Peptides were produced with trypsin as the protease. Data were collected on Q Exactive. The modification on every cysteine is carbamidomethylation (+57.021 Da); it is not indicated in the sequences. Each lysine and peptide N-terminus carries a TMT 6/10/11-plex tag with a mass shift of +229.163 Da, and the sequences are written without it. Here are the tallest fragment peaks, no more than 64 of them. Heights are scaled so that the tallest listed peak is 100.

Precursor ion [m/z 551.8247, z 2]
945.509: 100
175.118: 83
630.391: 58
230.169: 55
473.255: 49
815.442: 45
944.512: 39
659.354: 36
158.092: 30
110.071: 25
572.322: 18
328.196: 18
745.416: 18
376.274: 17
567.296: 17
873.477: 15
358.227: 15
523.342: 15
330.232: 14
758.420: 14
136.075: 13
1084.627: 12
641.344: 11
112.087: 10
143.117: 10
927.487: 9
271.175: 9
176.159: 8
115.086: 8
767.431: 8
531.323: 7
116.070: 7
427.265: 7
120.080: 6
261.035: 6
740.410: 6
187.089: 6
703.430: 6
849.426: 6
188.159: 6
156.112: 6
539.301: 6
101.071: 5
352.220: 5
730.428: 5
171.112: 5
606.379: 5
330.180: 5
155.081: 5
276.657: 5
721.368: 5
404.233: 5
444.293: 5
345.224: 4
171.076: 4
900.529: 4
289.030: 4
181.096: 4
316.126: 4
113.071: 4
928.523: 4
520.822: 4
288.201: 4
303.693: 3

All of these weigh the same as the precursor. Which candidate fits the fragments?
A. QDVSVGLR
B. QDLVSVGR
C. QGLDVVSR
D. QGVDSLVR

A, that is, QDVSVGLR.

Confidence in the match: high, 99%
Fragment ions: 175.118 (y_1) | 288.201 (y_2) | 345.224 (y_3) | 444.293 (y_4) | 531.323 (y_5) | 630.391 (y_6) | 745.416 (y_7) | 358.227 (b_1) | 473.255 (b_2) | 572.322 (b_3) | 659.354 (b_4) | 758.420 (b_5) | 815.442 (b_6) | 928.523 (b_7) | 158.092 (y_1-NH3) | 271.175 (y_2-NH3) | 328.196 (y_3-NH3) | 427.265 (y_4-NH3) | 641.344 (b_4-H2O) | 740.410 (b_5-H2O) | 330.232 (a_1) | 730.428 (a_5) | 900.529 (a_7) | 143.117 (GL-CO internal) | 171.112 (GL internal) | 101.071 (Q immonium) | 112.087 (R-NH3 immonium) | 230.169 (intact tag)